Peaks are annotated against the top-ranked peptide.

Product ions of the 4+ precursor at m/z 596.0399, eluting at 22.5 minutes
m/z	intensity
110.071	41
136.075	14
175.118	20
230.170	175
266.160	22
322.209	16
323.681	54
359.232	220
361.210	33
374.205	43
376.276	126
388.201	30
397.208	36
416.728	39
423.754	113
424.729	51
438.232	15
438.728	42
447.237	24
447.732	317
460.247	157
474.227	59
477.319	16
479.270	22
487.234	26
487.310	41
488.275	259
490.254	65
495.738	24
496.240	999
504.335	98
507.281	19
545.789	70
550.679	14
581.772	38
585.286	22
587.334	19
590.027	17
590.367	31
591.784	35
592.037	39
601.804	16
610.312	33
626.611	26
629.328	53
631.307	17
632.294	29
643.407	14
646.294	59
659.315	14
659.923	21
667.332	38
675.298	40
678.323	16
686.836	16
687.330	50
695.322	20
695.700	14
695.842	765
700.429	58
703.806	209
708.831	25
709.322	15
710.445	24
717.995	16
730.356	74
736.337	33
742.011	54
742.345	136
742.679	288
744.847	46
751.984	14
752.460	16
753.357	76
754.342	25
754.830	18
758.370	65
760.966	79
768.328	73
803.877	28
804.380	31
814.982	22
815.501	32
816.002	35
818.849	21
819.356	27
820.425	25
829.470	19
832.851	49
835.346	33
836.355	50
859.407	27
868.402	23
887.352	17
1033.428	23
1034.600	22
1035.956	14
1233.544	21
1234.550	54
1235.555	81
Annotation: 376.28 y1 +K[TMT6plex] | 504.34 y2 +Q | 359.23 y4(2+) +GR | 423.75 y5(2+) +E | 488.28 y6(2+) +E | 545.79 y7(2+) +D | 610.31 y8(2+) +E | 667.33 y9(2+) +N | 695.84 y10(2+) +G | 753.36 y11(2+) +N[Deamidated] | 803.88 y12(2+) +T | 868.40 y13(2+) +E | 631.31 y14(3+) +R | 361.21 b1 +[TMT6plex]-M | 490.25 b2 +E | 323.68 b3(2+) +R | 388.20 b4(2+) +E | 438.73 b5(2+) +T | 496.24 b6(2+) +N[Deamidated] | 581.77 b8(2+) +GN | 646.29 b9(2+) +E | 703.81 b10(2+) +D | 768.33 b11(2+) +E | 832.85 b12(2+) +E | 626.61 b14(3+) +GR | 487.31 y2-17 | 643.41 y3-17 | 322.21 y3-17(2+) | 700.43 y4-17 | 829.47 y5-17 | 479.27 y6-18(2+) | 686.84 y10-18(2+) | 687.33 y10-17(2+) | 744.85 y11-17(2+) | 629.33 b3-17 | 758.37 b4-17 | 487.23 b6-18(2+) | 591.78 parent-17(4+) | 230.17 tag ion | 592.04 parent-17(4+) isotope | 804.38 y12(2+) isotope
What it could be:
  [TMT6plex]-MERETN[Deamidated]GNEDEEGRQK[TMT6plex] - 0.99
Modified residues: a TMT 6/10/11-plex tag on the N-terminus, deamidation on N6 and a TMT 6/10/11-plex tag on K16; Formula: C89[13C]8H159N27[15N]2O38S; Explained intensity: 63%; Bonds covered: 14 of 15; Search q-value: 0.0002; Observed mass: 2380.130 Da; Residues whose order the peaks leave open: G13-R14

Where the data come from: Biological source: Homo sapiens. Sample details: material: cultured cells. Enzyme used for proteolysis: trypsin. Fragmentation: HCD; instrument: Orbitrap Fusion Lumos.